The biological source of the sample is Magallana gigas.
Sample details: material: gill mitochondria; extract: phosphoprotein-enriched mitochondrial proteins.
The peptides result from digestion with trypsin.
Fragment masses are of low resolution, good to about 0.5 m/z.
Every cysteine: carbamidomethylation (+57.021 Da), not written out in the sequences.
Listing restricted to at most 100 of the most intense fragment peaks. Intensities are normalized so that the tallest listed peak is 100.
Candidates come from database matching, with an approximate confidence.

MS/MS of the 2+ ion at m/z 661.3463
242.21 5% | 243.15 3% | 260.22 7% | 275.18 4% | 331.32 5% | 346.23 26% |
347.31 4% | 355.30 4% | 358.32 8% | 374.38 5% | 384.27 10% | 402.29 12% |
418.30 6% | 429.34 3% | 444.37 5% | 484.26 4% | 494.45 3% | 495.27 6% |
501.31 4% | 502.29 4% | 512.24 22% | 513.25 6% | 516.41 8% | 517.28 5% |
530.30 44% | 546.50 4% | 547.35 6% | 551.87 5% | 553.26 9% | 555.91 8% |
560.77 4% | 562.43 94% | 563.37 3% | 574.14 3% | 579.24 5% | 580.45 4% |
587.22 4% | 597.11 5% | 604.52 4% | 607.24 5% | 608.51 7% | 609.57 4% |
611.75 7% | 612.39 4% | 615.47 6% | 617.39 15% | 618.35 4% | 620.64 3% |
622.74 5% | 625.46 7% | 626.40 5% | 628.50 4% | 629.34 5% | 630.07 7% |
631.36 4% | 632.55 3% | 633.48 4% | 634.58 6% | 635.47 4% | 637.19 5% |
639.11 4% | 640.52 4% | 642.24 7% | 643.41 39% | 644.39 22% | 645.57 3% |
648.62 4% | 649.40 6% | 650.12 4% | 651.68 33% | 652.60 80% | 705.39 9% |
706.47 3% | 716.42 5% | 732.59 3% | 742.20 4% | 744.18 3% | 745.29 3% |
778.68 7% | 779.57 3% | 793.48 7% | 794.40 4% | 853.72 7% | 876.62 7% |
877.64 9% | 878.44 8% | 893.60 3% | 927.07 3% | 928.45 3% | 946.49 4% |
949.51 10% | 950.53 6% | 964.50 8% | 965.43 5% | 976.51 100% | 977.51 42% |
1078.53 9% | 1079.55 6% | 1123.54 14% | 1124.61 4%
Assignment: VVM(ox)PYVSTAPNK, confident, 99%
Modifications: oxidation on M3
Elemental formula: C59H96N14O18S
Monoisotopic mass: 1320.6748 Da
Matched intensity: 50%
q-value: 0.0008
Measured neutral mass: 1320.678 Da
Order not fixed by the main ion series: P4-Y5, P10-K12
Assigned peaks:
y3 +PNK	358.32
y4 +A	429.34
y5 +T	530.30
y6 +S	617.39
y7 +V	716.42
y9 +PY	976.51
y10 +M(ox)	1123.54
y10++	562.43
b3 +VVM(ox)	346.23
b6 +PYV	705.39
b9 +STA	964.50
y5-H2O	512.24
y10-H2O++	553.26
b9-H2O	946.49
parent-H2O++	652.60
y6 13C	618.35
b6 13C	706.47
b9 13C	965.43
y9 13C	977.51
y10 13C	1124.61